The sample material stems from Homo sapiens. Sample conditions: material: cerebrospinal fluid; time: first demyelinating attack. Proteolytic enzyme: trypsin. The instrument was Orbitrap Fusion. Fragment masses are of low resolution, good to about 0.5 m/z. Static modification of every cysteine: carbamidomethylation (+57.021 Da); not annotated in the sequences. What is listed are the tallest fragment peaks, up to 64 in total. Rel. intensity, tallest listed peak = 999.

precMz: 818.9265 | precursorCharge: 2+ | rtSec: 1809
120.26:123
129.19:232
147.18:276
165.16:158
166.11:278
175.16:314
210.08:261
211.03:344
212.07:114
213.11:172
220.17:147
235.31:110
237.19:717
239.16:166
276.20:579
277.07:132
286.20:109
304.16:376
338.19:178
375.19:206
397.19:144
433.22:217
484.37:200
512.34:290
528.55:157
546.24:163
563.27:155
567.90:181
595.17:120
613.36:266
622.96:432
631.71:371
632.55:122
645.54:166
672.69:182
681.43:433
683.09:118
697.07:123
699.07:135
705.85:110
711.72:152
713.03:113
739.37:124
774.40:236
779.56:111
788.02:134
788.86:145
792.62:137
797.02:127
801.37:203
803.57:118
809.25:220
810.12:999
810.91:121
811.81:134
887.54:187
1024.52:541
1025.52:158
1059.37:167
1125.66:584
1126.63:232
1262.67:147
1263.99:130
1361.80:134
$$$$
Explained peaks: 810.12 precursor-18^2 | 1125.66 y_9 | 276.20 b_2 | 1024.52 y_8 | 681.43 y_11^2 | 622.96 y_10-18^2 | 304.16 y_2 | 631.71 y_10^2 | 175.16 y_1 | 512.34 b_4 | 613.36 b_5 | 774.40 y_6 | 1126.63 y_9+i | 433.22 y_3 | 375.19 b_3 | 484.37 a_4 | 887.54 y_7 | 645.54 y_5 | 546.24 y_4 | 1025.52 y_8+i | 563.27 y_9^2 | 1262.67 y_10 | 1361.80 y_11 | 286.20 y_2-18
Best match: FQVHTHLQ(+0.98)VIEER (0.99)
Chemical formula: C73H113N21O22
Matched intensity: 52%
Cleavages seen: 11 of 12
Residues whose order the peaks leave open: F1-Q2